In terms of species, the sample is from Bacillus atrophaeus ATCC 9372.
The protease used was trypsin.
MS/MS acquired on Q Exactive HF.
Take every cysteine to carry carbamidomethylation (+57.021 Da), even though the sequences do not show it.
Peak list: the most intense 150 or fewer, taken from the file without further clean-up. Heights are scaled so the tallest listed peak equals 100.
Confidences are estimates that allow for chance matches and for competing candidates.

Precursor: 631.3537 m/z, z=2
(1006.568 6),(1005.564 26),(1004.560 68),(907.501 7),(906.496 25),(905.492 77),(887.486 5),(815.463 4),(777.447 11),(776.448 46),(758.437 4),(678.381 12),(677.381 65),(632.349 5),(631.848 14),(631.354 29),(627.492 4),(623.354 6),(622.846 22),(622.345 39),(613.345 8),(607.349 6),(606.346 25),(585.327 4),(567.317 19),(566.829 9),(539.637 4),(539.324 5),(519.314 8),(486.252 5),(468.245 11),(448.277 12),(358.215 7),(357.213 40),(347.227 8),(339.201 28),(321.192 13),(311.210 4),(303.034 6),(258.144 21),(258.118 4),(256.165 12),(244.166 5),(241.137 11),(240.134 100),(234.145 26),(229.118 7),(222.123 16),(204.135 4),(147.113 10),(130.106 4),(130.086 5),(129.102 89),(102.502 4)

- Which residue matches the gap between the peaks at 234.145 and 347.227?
  The two peaks differ by 113.082; this matches leucine or isoleucine (L/I), residue mass 113.084.

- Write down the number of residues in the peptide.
  Number of residues: 12.

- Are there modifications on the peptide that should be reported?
  The answer is no.

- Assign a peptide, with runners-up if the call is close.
  * EKVEVASATLSK	99%

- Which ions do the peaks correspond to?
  {"129.102": "y1-H2O", "130.086": "y1-NH3", "130.106": "y1-H2O M+1", "147.113": "y1", "229.118": "internal-VE", "234.145": "y2", "240.134": "b2-H2O", "241.137": "b2-H2O M+1", "258.144": "b2", "339.201": "b3-H2O", "347.227": "y3", "357.213": "b3", "358.215": "b3 M+1", "448.277": "y4", "468.245": "b4-H2O", "486.252": "b4", "519.314": "y5", "566.829": "y11^2", "567.317": "b5-H2O", "585.327": "b5", "606.346": "y6", "607.349": "y6 M+1", "622.345": "parent-H2O^2", "622.846": "parent-H2O^2 M+1", "631.354": "parent^2", "677.381": "y7", "678.381": "y7 M+1", "758.437": "y8-H2O", "776.448": "y8", "777.447": "y8 M+1", "887.486": "y9-H2O", "905.492": "y9", "906.496": "y9 M+1", "907.501": "y9 M+2", "1004.560": "y10", "1005.564": "y10 M+1", "1006.568": "y10 M+2"}